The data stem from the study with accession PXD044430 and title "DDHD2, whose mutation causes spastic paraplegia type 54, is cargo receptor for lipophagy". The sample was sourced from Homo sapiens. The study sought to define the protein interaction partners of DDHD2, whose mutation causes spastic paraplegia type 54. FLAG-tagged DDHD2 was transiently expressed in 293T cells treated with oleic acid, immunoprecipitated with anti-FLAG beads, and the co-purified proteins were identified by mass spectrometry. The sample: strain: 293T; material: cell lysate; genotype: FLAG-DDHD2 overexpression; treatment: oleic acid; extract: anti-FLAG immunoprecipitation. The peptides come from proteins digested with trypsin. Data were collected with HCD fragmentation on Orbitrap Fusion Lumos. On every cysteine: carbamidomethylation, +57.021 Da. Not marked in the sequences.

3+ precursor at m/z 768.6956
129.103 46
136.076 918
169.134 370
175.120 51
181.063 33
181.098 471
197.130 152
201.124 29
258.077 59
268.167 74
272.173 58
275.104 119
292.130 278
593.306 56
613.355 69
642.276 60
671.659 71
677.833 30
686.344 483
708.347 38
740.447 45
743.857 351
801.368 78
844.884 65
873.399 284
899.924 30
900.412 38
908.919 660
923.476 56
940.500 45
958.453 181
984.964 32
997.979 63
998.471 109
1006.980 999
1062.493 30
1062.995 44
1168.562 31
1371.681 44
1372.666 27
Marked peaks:
175.120	y1
272.173	y2
613.355	y5
940.500	y8
593.306	y11++
1371.681	y12
686.344	y12++
743.857	y13++
801.368	y14++
844.884	y15++
873.399	y16++
908.919	y17++
958.453	y18++
1006.980	y19++
671.659	y19+++
292.130	b2
923.476	y8-NH3
677.833	y12-NH3++
900.412	y17-NH3++
997.979	y19-H2O++
998.471	y19-NH3++
1062.493	y20-NH3++
275.104	b2-NH3
169.134	PV-CO internal
197.130	PV internal
268.167	PVA internal
136.076	imm(Y)
1062.995	y20-NH3++ isotope
Assignment: YQPVAGSDDWGSTPTEQGRPR (prob. 0.99)
Chemical formula: C98H146N30O35
Calculated monoisotopic mass: 2303.0567 Da
Bond coverage: 13 of 20
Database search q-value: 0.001
From protein: Triacylglycerol hydrolase DDHD2 (DDHD2, O94830)
Position in protein: 172-192
Organism: Homo sapiens
Specificity: one end was not made by the enzyme
Order not shown by the fragments: Y1-Q2, G11-T13, P14-E16, Q17-R19